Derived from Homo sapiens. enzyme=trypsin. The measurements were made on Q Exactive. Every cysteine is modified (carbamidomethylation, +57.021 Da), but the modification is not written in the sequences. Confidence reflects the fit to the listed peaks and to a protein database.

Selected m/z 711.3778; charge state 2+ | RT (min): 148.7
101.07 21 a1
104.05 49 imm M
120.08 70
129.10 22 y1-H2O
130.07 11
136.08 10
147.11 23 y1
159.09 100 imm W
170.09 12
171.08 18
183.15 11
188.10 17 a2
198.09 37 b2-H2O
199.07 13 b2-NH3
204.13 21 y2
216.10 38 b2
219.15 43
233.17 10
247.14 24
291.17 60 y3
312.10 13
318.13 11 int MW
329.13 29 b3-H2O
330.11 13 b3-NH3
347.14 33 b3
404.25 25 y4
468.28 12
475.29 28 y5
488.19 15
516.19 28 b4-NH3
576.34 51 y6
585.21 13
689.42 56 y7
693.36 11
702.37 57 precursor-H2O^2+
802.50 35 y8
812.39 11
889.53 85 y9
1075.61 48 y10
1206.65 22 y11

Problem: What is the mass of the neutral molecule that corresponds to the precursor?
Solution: Neutral mass: 1420.741 Da; formula: (m/z − 1.00728) × 2.

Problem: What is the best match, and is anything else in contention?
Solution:
1. QSMWSLLTALSGK [99%]

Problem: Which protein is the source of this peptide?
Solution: Condensin complex subunit 2 (NCAPH, Q15003), residues 649 to 661.